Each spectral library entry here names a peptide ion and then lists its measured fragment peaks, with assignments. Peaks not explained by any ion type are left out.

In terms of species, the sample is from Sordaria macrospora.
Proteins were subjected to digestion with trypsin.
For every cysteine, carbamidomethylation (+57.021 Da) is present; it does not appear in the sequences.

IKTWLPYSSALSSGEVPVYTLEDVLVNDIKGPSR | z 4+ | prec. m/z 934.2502
261.124[2] (PY internal)
274.104[2] (SGE internal)
288.136[3] (TW internal)
348.155[2] (PYS internal)
359.202[2] (y3)
360.192[5] (PVY internal)
361.135[2] (SSGE internal)
401.218[2] (TWL internal)
416.225[11] (y4)
461.239[3] (LPYS internal)
506.224[2] (PYSSA internal)
529.313[9] (b4)
544.320[4] (y5)
574.317[2] (b10++)
619.308[6] (PYSSAL internal)
642.398[7] (b5)
657.405[9] (y6)
703.365[3] (PVYTLE internal)
886.478[14] (y8)
985.538[12] (y9)
1057.569[3] (y19++)
1098.628[14] (y10)
1129.598[3] (b10-H2O)
1147.620[7] (b10)
1197.697[7] (y11)
1237.628[2] (y23++)
1260.704[4] (b11)
1312.721[10] (y12)
1441.763[11] (y13)
1554.847[6] (y14)
1620.833[2] (b15)
1655.894[9] (y15)
1818.958[16] (y16)
1918.039[2] (y17)
1998.047[5] (y18-NH3)
2015.081[100] (y18)
2243.174[2] (y20)
2457.249[2] (y23-NH3)
2474.275[11] (y23)
Match confidence: near certain, 99%

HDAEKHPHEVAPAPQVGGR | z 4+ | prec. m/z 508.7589
141.102[2] (AP-CO internal)
158.092[2] (y1-NH3)
169.097[2] (AP internal)
175.119[7] (y1)
198.123[2] (PQ-CO internal)
226.119[18] (PQ internal)
235.119[9] (HP internal)
253.093[14] (b2)
272.136[3] (y3-NH3)
289.162[22] (y3)
306.118[1] (b3-H2O)
324.128[3] (b3)
325.185[2] (PQV internal)
364.162[3] (PHE internal)
371.202[1] (y4-NH3)
388.230[47] (y4)
417.865[2] (b11+++)
453.171[4] (b4)
499.263[16] (y5-NH3)
516.290[25] (y5)
534.264[2] (PHEVA internal)
541.243[7] (b9++)
596.314[11] (y6-NH3)
613.341[100] (y6)
617.792[1] (b11-NH3++)
684.375[3] (y7)
700.317[6] (b6-H2O)
781.423[3] (y8)
1180.546[14] (b10)
1233.573[4] (b11-H2O)
1251.589[78] (b11)
1348.625[5] (b12)
1401.656[5] (b13-H2O)
1419.675[48] (b13)
Match confidence: near certain, 99%

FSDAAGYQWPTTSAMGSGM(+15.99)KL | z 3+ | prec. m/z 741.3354
159.092[88] (imm W)
171.113[12] (PT-CO internal)
181.097[10] (PT-H2O internal)
199.108[13] (PT internal)
207.113[17] (a2)
235.108[14] (b2)
260.198[14] (y2)
274.103[13] (SDA internal)
292.129[15] (YQ internal)
332.123[11] (b3-H2O)
345.140[10] (SDAA internal)
350.134[26] (b3)
421.172[10] (b4)
492.211[18] (b5)
535.232[10] (GYQW internal)
549.231[12] (b6)
551.289[13] (y5)
608.312[53] (y6)
694.284[11] (b7-H2O)
712.296[13] (b7)
739.346[40] (y7)
810.383[27] (y8)
822.341[14] (b8-H2O)
833.419[21] (y9-CH4SO)
840.350[20] (b8)
897.419[34] (y9)
934.466[19] (y10-CH4SO)
998.459[38] (y10)
1026.428[28] (b9)
1035.522[10] (y11-CH4SO)
1081.520[84] (y11-H2O)
1099.520[23] (y11)
1132.568[53] (y12-CH4SO)
1178.555[29] (y12-H2O)
1196.566[100] (y12)
Match confidence: near certain, 99%